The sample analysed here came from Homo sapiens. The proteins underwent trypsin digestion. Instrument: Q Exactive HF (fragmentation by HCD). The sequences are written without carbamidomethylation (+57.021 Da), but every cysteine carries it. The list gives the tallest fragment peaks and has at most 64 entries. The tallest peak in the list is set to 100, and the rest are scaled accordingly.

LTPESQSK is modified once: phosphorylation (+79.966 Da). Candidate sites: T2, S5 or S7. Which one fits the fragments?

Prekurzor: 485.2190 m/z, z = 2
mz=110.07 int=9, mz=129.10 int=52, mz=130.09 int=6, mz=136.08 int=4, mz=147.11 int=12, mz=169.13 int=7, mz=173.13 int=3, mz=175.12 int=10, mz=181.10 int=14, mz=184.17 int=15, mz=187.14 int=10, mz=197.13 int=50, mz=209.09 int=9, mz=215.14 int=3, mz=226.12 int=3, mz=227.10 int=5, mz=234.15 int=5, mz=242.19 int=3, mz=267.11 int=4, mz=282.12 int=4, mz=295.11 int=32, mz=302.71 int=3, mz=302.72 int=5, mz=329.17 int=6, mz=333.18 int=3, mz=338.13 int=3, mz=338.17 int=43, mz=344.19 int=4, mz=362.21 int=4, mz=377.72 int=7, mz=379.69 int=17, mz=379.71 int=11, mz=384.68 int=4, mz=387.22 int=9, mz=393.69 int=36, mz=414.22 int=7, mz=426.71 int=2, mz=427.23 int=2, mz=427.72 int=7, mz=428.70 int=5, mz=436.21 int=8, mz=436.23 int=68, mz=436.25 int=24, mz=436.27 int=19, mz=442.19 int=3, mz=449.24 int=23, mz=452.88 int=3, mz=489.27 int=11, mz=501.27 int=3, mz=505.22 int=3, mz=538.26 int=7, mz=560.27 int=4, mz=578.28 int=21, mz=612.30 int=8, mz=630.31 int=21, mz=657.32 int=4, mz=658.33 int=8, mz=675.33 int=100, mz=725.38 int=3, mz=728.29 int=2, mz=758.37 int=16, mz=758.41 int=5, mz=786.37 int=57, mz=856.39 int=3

The modified site is T2, giving LT[Phospho]PESQSK. A modification at T2 accounts for b(2) at 295.11, y(6)(2+) at 338.17 and y(6) at 675.33, whereas one at S5 does not. Take b(2) at 295.11, y(6)(2+) at 338.17 and y(6) at 675.33: this evidence fits T2 and not S7.

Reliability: 99%
Ions assigned: y(6) 675.33, parent-98(2+) 436.23, y(1)-18 129.10, b(2)-98 197.13, y(6)(2+) 338.17, b(2) 295.11, y(4) 449.24, y(5) 578.28, y(7)-98(2+) 379.69, y(7)-98 758.37, y(1) 147.11, int(PE-18) 209.09, y(6)-18(2+) 329.17, y(1)-17 130.09, int(PE) 227.10, y(2) 234.15, y(5)-18 560.27, y(3)-18 344.19, a(2) 267.11, y(6)-18 657.32, y(3) 362.21, int(PESQ) 442.19